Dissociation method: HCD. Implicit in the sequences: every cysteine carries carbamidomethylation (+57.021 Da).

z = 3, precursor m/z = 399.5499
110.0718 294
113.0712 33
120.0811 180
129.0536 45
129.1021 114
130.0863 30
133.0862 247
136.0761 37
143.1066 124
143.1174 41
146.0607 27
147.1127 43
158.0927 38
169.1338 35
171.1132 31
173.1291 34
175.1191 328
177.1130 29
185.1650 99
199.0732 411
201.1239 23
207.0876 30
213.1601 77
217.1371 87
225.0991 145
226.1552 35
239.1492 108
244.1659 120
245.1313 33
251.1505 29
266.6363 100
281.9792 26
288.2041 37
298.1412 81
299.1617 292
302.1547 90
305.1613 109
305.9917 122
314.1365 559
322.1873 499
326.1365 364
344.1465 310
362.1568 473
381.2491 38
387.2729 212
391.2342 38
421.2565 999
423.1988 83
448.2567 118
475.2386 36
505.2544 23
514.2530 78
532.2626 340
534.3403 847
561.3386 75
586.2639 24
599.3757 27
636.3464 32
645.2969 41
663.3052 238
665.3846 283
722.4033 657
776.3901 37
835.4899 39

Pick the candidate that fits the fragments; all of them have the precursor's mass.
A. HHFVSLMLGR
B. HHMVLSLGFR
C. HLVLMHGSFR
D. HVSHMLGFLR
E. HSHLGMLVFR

Option E: HSHLGMLVFR.

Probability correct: 0.99
Fragment matches: 175.1191 is y1+, 322.1873 is y2+, 421.2565 is y3+, 534.3403 is y4+, 665.3846 is y5+, 722.4033 is y6+, 835.4899 is y7+, 225.0991 is b2+, 362.1568 is b3+, 475.2386 is b4+, 532.2626 is b5+, 266.6363 is b5++, 663.3052 is b6+, 776.3901 is b7+, 158.0927 is y1-NH3+, 305.1613 is y2-NH3+, 207.0876 is b2-H2O+, 344.1465 is b3-H2O+, 514.2530 is b5-H2O+, 645.2969 is b6-H2O+, 143.1174 is LG-CO internal, 171.1132 is LG internal, 185.1650 is LV-CO internal, 213.1601 is LV internal, 217.1371 is ML-CO internal, 245.1313 is ML internal, 251.1505 is HL internal, 302.1547 is LGM internal, 110.0718 is imm. H, 120.0811 is imm. F